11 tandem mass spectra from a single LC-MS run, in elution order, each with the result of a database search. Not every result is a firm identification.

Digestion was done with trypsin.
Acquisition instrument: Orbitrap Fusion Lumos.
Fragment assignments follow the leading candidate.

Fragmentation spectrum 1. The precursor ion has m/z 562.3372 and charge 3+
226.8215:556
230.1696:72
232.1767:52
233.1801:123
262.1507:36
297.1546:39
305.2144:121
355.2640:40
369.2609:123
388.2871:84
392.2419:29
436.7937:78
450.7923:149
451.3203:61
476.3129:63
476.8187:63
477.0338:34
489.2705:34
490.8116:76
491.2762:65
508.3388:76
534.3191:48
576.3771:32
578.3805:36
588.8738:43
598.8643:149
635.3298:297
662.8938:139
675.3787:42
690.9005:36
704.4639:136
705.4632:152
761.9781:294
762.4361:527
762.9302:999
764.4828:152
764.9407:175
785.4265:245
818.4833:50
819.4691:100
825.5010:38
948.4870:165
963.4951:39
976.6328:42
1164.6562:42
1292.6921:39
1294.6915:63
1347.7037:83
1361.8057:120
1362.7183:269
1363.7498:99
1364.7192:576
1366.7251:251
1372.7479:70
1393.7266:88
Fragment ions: 262.1507: y2, 489.2705: y4, 785.4265: y7, 948.4870: y8, 369.2609: b1++, 450.7923: b2++, 598.8643: b5++, 662.8938: b6++, 490.8116: b3-NH3++, 305.2144: intact tag
ID: [TMTpro]-K[TMTpro]YPQAQVSR
Match probability: 70%

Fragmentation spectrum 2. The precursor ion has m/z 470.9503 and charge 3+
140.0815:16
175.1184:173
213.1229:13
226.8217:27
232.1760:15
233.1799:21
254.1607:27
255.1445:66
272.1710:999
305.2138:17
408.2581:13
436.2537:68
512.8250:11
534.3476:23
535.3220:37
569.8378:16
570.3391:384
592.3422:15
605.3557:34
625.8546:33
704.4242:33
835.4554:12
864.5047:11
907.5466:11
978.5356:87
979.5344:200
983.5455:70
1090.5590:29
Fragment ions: 175.1184: y1, 272.1710: y2, 436.2537: b1, 535.3220: b2, 592.3422: b3, 512.8250: b4++, 570.3391: b5++, 254.1607: y2-H2O, 255.1445: y2-NH3, 408.2581: a1, 605.3557: internal GK[TMTpro]D, 704.4242: internal VGK[TMTpro]D, 305.2138: intact tag
ID: [TMTpro]-MVGK[TMTpro]DPR
Match probability: 95%
Cleavages seen: 6 of 6
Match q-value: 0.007

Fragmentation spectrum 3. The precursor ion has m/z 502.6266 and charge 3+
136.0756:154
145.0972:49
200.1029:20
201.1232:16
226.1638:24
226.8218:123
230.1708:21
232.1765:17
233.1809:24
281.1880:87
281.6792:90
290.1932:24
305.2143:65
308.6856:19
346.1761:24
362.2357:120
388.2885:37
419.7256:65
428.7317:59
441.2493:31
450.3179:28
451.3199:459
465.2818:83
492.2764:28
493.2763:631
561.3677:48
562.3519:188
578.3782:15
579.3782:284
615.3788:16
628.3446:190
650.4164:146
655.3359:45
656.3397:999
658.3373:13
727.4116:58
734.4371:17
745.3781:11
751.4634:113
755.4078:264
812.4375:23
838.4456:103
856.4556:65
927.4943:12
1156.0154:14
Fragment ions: 451.3199: y1, 226.1638: y1++, 579.3782: y2, 290.1932: y2++, 650.4164: y3, 751.4634: y4, 362.2357: b1, 493.2763: b2, 656.3397: b3, 755.4078: b4, 856.4556: b5, 927.4943: b6, 561.3677: y2-H2O, 562.3519: y2-NH3, 281.6792: y2-NH3++, 734.4371: y4-NH3, 838.4456: b5-H2O, 465.2818: a2, 628.3446: a3, 727.4116: a4, 200.1029: internal AQ, 201.1232: internal VT, 136.0756: Imm-Y, 305.2143: intact tag
ID: [TMTpro]-GMYVTAQK[TMTpro]
Match probability: 99%
Cleavages seen: 7 of 7
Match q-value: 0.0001

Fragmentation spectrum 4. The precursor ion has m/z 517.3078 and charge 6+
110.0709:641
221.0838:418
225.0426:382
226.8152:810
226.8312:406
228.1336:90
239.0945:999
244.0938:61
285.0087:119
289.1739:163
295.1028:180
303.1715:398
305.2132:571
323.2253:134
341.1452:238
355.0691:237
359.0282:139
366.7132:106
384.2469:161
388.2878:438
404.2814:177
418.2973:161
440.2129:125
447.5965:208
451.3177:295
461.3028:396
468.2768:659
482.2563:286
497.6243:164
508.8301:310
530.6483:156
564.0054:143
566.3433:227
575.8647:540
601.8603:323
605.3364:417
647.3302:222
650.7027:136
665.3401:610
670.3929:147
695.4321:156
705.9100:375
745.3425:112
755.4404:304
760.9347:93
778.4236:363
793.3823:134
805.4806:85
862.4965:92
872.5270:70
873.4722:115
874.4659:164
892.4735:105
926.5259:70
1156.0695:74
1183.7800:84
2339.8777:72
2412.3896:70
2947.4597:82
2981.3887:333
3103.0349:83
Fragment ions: 451.3177: y1, 508.8301: y6++, 566.3433: y7++, 601.8603: y8++, 670.3929: y9++, 705.9100: y10++, 755.4404: y11++, 926.5259: y14++, 468.2768: b1, 605.3364: b2, 303.1715: b2++, 575.8647: b4++, 384.2469: b4+++, 497.6243: b7+++, 530.6483: b8+++, 341.1452: internal PEN, 440.2129: internal PENV, 110.0709: Imm-H, 305.2132: intact tag
ID: [TMTpro]-YHIK[TMTpro]PENVVAHADIAPQRK[TMTpro]
Match probability: 99%
Cleavages seen: 12 of 18
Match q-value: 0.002

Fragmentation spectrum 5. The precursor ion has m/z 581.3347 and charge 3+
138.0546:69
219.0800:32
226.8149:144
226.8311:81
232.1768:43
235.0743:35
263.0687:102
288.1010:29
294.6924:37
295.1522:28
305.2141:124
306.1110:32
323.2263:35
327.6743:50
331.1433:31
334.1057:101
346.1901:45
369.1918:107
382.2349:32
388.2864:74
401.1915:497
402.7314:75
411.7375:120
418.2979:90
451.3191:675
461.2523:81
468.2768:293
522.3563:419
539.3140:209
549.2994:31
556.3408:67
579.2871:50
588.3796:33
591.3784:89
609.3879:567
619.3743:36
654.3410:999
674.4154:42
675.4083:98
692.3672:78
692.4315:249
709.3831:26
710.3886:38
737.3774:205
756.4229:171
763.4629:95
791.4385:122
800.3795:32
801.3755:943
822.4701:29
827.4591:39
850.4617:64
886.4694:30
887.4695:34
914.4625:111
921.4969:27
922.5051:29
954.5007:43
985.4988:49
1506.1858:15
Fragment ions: 451.3191: y1, 588.3796: y2, 294.6924: y2++, 675.4083: y3, 579.2871: b3, 692.3672: b4, 791.4385: b5, 954.5007: b6, 305.2141: intact tag
ID: [TMTpro]-GC[Carbamidomethyl]GIVYISHK[TMTpro]
Match probability: 90%
Cleavages seen: 7 of 9
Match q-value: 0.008
Probable second peptide in the scan: [TMTpro]-YADM[Oxidation]LAM[Oxidation]SAK[TMTpro], charge 3, m/z 580.98; its peaks: 522.3563: y2, 539.3140: b2, 609.3879: y3, 654.3410: b3, 756.4229: y4, 801.3755: b4, 827.4591: y5, 914.4625: b5, 985.4988: b6

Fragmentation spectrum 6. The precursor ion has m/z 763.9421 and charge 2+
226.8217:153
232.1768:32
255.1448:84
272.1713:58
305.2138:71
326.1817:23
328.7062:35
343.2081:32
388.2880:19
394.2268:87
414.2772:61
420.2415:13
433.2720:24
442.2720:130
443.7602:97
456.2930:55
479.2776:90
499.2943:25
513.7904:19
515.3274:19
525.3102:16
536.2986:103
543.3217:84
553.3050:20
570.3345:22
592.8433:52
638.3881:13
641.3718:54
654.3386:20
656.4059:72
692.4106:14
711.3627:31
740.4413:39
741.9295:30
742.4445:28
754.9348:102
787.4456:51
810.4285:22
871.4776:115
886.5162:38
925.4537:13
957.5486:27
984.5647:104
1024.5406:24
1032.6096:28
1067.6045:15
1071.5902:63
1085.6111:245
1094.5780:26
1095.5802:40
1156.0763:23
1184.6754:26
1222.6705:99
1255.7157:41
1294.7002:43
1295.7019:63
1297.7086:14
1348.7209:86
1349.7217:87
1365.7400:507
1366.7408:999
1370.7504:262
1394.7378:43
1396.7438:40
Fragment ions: 272.1713: y2, 343.2081: y3, 456.2930: y4, 570.3345: y5, 641.3718: y6, 740.4413: y7, 871.4776: y8, 984.5647: y9, 1085.6111: y10, 442.2720: b1, 543.3217: b2, 656.4059: b3, 787.4456: b4, 886.5162: b5, 443.7602: b5++, 957.5486: b6, 479.2776: b6++, 1071.5902: b7, 536.2986: b7++, 1184.6754: b8, 592.8433: b8++, 1255.7157: b9, 255.1448: y2-NH3, 326.1817: y3-NH3, 553.3050: y5-NH3, 1067.6045: y10-H2O, 525.3102: b2-H2O, 638.3881: b3-H2O, 414.2772: a1, 515.3274: a2, 754.9348: parent-H2O++, 305.2138: intact tag
ID: [TMTpro]-HTIMVANLAPR
Match probability: 99%
Cleavages seen: 9 of 10
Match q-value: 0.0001

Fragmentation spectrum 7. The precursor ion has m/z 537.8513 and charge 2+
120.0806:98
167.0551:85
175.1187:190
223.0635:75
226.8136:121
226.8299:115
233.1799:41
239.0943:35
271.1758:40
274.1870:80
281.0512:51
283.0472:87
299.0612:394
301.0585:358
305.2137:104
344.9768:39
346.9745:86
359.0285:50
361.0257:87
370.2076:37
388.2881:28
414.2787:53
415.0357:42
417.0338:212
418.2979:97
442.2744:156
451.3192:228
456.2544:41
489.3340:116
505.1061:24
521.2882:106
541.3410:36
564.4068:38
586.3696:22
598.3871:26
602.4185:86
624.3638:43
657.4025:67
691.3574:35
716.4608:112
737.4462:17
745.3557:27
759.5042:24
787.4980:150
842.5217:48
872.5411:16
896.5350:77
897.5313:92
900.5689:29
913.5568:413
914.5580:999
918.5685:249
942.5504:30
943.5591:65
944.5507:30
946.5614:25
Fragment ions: 175.1187: y1, 586.3696: y5, 657.4025: y6, 418.2979: b1, 489.3340: b2, 602.4185: b3, 716.4608: b4, 787.4980: b5, 271.1758: y2-NH3, 456.2544: y4-NH3, 759.5042: a5, 305.2137: intact tag
ID: [TMTpro]-IALNAIR
Match probability: 80%
Other possibilities: [TMTpro]-LALNALR - 5%

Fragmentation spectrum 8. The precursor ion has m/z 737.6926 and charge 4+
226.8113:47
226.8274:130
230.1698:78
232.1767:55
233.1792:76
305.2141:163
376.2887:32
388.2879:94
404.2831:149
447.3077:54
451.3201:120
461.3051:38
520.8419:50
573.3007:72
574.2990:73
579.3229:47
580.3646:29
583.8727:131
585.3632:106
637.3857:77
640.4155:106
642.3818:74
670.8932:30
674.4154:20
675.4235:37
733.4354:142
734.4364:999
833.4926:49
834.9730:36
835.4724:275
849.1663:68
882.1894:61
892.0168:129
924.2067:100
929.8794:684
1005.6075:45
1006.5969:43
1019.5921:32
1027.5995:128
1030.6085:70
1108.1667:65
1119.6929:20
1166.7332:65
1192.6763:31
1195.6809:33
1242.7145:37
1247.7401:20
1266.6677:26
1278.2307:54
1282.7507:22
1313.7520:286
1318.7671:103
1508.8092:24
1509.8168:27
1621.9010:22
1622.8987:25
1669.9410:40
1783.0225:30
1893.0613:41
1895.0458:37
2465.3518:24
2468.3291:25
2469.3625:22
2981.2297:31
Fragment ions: 451.3201: y1, 1669.9410: y12, 835.4724: y12++, 1783.0225: y13, 892.0168: y13++, 1108.1667: y14++, 1192.6763: b17++, 1278.2307: y18-NH3++, 733.4354: parent-NH3++++, 305.2141: intact tag
ID: [TMTpro]-AGTAQK[TMTpro]LILNM[Oxidation]LSTGLM[Oxidation]IK[TMTpro]
Match probability: 30%
Other possibilities: [TMTpro]-LDGRPVMIIGHQK[TMTpro]GRETK[TMTpro] - 5%

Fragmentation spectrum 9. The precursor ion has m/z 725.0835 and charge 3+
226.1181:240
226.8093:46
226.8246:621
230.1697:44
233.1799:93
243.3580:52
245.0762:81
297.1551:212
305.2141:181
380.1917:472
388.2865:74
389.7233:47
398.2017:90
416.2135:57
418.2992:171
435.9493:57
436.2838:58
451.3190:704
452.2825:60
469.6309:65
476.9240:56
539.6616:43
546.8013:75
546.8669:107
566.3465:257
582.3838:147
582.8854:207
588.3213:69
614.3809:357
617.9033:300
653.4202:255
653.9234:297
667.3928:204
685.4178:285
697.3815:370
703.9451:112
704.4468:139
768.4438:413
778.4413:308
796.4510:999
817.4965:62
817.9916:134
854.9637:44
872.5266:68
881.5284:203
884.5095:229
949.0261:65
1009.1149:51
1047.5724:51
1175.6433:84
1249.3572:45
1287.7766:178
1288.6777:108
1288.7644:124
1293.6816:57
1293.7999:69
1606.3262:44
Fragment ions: 451.3190: y1, 566.3465: y2, 667.3928: y3, 768.4438: y4, 881.5284: y5, 452.2825: b1, 697.3815: b4, 796.4510: b5, 778.4413: b5-H2O, 1175.6433: b9-H2O, 297.1551: internal PQA, 398.2017: internal PQAT, 305.2141: intact tag
ID: [TMTpro]-FGTSVPQATVLTTDK[TMTpro]
Match probability: 99%
Cleavages seen: 8 of 14
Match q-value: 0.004

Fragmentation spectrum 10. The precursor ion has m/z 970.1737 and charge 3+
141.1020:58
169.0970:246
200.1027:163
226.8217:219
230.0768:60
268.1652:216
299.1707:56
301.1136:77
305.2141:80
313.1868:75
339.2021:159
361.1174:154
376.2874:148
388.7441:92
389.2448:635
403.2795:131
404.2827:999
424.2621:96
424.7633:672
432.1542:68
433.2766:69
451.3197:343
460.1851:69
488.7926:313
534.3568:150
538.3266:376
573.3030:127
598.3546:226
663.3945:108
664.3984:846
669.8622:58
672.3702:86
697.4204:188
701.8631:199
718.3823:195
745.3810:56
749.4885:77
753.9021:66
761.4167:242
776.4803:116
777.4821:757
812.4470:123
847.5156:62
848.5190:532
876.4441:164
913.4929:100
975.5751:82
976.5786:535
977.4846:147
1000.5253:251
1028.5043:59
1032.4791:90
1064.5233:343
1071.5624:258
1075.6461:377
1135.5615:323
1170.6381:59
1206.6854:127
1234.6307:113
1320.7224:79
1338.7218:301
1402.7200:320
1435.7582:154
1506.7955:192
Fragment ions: 451.3197: y1, 598.3546: y2, 761.4167: y3, 876.4441: y4, 977.4846: y5, 1064.5233: y6, 1135.5615: y7, 1234.6307: y8, 1402.7200: y10, 701.8631: y10++, 404.2827: b1, 664.3984: b3, 777.4821: b4, 848.5190: b5, 976.5786: b6, 1075.6461: b7, 1206.6854: b8, 1320.7224: b9, 1435.7582: b10, 1506.7955: b11, 534.3568: y2-CH4SO, 697.4204: y3-CH4SO, 812.4470: y4-CH4SO, 913.4929: y5-CH4SO, 1000.5253: y6-CH4SO, 1071.5624: y7-CH4SO, 1170.6381: y8-CH4SO, 1338.7218: y10-CH4SO, 669.8622: y10-CH4SO++, 376.2874: a1, 749.4885: a4, 141.1020: internal AP-CO, 169.0970: internal AP, 200.1027: internal AQ, 230.0768: internal ND, 268.1652: internal PAV, 299.1707: internal AQV, 301.1136: internal NDA, 313.1868: internal IAQ, 339.2021: internal APAV, 361.1174: internal MND, 432.1542: internal MNDA, 460.1851: internal VMND, 573.3030: internal PYIAQ, 672.3702: internal PYIAQV, 305.2141: intact tag
ID: [TMTpro]-VPYIAQVMNDAPAVASTDYM[Oxidation]K[TMTpro]
Match probability: 99%
Cleavages seen: 18 of 20
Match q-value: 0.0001

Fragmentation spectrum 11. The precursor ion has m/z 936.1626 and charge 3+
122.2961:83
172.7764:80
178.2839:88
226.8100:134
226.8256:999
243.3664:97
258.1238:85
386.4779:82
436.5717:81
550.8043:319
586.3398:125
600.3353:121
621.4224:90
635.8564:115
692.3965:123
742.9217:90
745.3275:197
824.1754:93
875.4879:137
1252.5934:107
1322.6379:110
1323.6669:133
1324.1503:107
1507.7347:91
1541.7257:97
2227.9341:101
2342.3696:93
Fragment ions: 1322.6379: y12, 875.4879: b5, 550.8043: b7++, 600.3353: b8++, 635.8564: b9++, 692.3965: b10++, 742.9217: b11++
ID: [TMTpro]-RDDAIPQVALTASVMDAMLELSR
Match probability: 90%
Cleavages seen: 6 of 22
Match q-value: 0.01